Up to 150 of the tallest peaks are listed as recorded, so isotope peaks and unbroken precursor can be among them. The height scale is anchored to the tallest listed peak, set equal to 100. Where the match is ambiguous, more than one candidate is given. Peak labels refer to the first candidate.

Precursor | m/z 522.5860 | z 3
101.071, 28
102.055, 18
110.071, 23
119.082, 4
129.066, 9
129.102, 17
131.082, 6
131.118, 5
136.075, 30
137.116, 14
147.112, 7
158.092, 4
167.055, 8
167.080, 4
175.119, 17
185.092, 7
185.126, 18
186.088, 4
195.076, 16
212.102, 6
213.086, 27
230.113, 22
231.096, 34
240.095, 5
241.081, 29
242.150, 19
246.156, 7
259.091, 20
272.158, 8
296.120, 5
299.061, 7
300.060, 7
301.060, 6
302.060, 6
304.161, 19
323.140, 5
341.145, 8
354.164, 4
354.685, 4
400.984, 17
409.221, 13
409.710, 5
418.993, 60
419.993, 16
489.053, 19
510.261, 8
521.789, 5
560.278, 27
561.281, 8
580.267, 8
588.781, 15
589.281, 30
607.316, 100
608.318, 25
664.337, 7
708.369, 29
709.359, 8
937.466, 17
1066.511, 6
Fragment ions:
mz,ion
185.126,y_1 +R[+10.0083]
272.158,y_2 +S
409.221,y_3 +H
510.261,y_4 +T
607.316,y_5 +P
304.161,y_5^2
708.369,y_6 +T
354.685,y_6^2
937.466,y_8 +TQ
1066.511,y_9 +E
259.091,b_2 +EE
409.710,y_7-18^2
588.781,y_10-18^2
241.081,b_2-18
354.164,b_3-18
102.055,a_1
231.096,a_2
212.102,internal TQ-18
230.113,internal TQ
242.150,internal IQ
101.071,Imm-Q
110.071,Imm-H
608.318,y_5 isotope
Hits:
- EEIQETQTPTHSR[+10.0083] (confidence 0.99)
Modified residues: a heavy SILAC label on R13
Monoisotopic mass: 1564.7357 Da
Error: +0.3 ppm
Intensity explained: 52%
Bonds covered: 9 of 12
Source protein: MKI67 FHA domain-interacting nucleolar phosphoprotein (NIFK, Q9BYG3)
Protein positions: 272-284
Organism: Homo sapiens
Order not fixed by the main ion series: I3-Q4, T6-Q7

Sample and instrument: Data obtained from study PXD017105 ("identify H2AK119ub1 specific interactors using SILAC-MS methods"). Origin (species): Homo sapiens. Conditions of this sample: strain: HEK293T; material: nuclear extract pull-down; extract: mononucleosome pull-down, in-gel digest; bait: H2AK119ub1 mononucleosome and unmodified H2A mononucleosome mixed. Proteins were digested with trypsin. These are HCD spectra acquired on Q Exactive.